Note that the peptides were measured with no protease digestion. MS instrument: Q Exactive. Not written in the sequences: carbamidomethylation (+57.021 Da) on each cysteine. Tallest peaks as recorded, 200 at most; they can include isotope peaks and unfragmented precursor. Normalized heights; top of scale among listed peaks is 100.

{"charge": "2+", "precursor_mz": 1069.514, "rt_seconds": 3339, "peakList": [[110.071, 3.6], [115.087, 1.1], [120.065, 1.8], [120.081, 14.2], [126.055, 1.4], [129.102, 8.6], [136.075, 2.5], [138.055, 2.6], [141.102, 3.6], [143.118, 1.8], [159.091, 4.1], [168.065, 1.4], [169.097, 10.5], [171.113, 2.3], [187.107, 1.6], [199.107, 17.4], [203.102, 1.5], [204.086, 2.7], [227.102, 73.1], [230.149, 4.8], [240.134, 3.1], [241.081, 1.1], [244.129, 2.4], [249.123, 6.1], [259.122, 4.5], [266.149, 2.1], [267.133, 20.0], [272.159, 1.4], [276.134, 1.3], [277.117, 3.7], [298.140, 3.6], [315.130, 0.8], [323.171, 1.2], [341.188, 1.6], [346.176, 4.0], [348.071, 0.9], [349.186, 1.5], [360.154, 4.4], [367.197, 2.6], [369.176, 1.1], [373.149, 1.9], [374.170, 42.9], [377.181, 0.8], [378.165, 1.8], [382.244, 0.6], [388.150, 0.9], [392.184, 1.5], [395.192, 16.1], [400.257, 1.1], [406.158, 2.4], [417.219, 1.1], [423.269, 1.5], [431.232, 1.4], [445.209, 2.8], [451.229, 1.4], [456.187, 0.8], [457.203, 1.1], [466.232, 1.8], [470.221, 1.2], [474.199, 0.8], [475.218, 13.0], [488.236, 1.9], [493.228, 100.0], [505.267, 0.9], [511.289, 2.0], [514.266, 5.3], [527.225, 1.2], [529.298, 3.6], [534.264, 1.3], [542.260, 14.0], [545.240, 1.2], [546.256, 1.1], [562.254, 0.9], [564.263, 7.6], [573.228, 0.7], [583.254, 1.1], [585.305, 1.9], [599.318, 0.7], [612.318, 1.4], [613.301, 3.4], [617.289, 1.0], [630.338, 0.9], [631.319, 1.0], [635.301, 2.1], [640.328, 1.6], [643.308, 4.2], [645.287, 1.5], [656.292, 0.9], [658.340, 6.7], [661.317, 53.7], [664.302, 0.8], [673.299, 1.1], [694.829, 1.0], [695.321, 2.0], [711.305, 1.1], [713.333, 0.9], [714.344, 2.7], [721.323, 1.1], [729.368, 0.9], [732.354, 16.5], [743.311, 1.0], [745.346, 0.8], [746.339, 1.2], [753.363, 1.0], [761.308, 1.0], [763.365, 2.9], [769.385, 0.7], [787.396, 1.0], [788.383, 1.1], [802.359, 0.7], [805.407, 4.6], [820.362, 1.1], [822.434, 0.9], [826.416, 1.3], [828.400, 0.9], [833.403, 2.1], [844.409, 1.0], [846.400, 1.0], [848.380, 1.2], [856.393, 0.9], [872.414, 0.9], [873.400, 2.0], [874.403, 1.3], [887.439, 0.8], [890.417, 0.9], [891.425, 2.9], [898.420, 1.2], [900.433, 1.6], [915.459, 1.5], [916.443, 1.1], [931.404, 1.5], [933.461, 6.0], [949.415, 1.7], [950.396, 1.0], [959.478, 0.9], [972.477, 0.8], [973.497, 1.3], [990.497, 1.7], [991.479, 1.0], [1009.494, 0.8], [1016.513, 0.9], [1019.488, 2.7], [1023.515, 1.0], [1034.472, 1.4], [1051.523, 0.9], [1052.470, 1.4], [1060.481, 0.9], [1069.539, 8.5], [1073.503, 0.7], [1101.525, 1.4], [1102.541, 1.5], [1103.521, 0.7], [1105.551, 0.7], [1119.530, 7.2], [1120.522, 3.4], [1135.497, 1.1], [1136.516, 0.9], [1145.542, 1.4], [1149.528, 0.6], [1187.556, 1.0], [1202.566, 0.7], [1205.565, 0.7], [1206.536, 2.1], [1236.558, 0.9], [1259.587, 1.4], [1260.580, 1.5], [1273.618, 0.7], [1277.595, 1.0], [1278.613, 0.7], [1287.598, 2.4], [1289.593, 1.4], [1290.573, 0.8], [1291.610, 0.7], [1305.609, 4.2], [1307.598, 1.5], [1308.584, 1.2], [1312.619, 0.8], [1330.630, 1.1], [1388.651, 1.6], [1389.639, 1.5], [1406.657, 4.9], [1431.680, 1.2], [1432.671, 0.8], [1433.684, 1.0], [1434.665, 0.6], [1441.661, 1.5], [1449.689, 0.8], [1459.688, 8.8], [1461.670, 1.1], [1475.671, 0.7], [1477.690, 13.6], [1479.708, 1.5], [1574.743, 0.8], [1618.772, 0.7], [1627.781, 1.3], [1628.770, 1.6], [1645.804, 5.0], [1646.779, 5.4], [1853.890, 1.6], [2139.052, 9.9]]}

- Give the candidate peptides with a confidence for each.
  AVTKEEFQGEWTAPAPEFT
Match confidence: almost certain

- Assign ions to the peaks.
  120.065 → y1
120.081 → imm. F
141.102 → internal-AP-CO
143.118 → a2
159.091 → imm. W
169.097 → internal-AP
171.113 → b2
199.107 → internal-PE-CO
227.102 → internal-PE
230.149 → internal-TK
240.134 → internal-APA
249.123 → y2-H2O
266.149 → internal-PAP
267.133 → y2
272.159 → b3
276.134 → internal-FQ
277.117 → internal-EF
298.140 → internal-APE
315.130 → internal-QGE
373.149 → internal-GEW
374.170 → internal-PEF
378.165 → y3-H2O
382.244 → b4-H2O
388.150 → internal-EEF-H2O
395.192 → internal-PAPE
400.257 → b4
406.158 → internal-EEF
445.209 → internal-APEF
474.199 → internal-GEWT
475.218 → y4-H2O
488.236 → internal-TKEE
493.228 → y4
511.289 → b5-H2O
529.298 → b5
542.260 → internal-PAPEF
546.256 → y5-H2O
564.263 → y5
640.328 → b6-H2O
643.308 → y6-H2O
658.340 → b6
661.317 → y6
694.829 → b12-H2O²⁺
695.321 → b12-NH3²⁺
714.344 → y7-H2O
732.354 → y7
787.396 → b7-H2O
788.383 → b7-NH3
805.407 → b7
833.403 → y8
915.459 → b8-H2O
916.443 → b8-NH3
933.461 → b8
972.477 → b9-H2O
990.497 → b9
1019.488 → y9
1101.525 → b10-H2O
1119.530 → b10
1287.598 → b11-H2O
1305.609 → b11
1388.651 → b12-H2O
1406.657 → b12
1449.689 → a13
1459.688 → b13-H2O
1477.690 → b13
1574.743 → b14
1627.781 → b15-H2O
1628.770 → b15-NH3